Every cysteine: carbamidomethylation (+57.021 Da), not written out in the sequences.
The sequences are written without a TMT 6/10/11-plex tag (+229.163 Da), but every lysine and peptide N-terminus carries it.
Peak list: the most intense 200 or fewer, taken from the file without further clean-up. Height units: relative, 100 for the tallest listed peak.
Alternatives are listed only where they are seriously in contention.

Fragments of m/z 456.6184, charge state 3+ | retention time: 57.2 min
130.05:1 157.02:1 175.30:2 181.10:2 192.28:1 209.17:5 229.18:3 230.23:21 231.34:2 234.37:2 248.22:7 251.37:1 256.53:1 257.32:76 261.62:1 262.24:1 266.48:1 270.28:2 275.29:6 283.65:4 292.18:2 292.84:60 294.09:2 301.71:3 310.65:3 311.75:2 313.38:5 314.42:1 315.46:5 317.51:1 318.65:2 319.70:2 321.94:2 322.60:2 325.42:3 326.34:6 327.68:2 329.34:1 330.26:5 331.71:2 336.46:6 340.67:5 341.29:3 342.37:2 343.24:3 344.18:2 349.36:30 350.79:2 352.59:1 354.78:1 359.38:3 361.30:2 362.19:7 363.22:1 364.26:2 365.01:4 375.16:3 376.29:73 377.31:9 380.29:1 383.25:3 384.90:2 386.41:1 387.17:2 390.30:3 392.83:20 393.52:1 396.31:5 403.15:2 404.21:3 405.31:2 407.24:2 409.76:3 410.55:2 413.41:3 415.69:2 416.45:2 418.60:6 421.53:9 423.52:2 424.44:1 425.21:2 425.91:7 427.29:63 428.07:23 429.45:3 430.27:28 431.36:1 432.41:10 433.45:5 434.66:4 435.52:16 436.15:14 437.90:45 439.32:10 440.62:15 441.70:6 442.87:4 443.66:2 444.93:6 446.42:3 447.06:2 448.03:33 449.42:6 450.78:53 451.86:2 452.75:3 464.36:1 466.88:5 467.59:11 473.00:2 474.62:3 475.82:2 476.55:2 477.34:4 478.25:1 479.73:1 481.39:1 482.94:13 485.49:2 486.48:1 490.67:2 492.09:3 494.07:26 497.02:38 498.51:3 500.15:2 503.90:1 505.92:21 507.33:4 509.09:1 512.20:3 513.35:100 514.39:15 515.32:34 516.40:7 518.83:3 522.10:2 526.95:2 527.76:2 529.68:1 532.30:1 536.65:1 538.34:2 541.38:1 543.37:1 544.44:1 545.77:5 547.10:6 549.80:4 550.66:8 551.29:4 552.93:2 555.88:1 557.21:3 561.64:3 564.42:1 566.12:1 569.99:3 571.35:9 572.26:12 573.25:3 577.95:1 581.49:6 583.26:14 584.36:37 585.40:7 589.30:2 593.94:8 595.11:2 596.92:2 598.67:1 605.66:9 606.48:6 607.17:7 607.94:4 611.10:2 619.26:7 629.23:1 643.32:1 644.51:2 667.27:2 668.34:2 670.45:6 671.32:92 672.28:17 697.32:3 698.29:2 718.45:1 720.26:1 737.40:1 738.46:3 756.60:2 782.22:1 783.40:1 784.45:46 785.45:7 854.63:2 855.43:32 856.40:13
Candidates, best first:
1. LGDGVIAHK (confident, 99%)
Elemental formula: C56[13C]8H108N14[15N]2O16
Monoisotopic mass: 1366.8338 Da
Mass error: -0.3 ppm
Intensity explained: 53%
Bonds covered: 7 of 8
Protein: DNA (cytosine-5)-methyltransferase 1 (Dnmt1, P13864)
Protein positions: 1449-1457
Protein's organism: Mus musculus
Order taken from the database: G2-D3
Peak assignments: 257.32 is y2++; 292.84 is y3++; 343.24 is b1; 349.36 is y4++; 376.29 is y1; 377.31 is y1 13C; 392.83 is b6++; 427.29 is y6++; 450.78 is parent-H2O+++; 497.02 is b8++; 513.35 is y2; 514.39 is y2 13C; 515.32 is b3; 516.40 is b3 13C; 572.26 is b4; 573.25 is b4 13C; 584.36 is y3; 585.40 is y3 13C; 671.32 is b5; 672.28 is b5 13C; 784.45 is b6; 785.45 is b6 13C; 855.43 is b7; 856.40 is b7 13C

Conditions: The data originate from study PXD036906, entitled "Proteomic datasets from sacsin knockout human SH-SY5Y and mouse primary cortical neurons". The sample under study is from Mus musculus. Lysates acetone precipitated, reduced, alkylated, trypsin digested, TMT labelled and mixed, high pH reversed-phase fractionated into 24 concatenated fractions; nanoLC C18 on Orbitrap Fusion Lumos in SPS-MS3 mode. Proteolytic enzyme: trypsin. The fragments were produced by CID. Fragment m/z values are accurate only to about 0.5.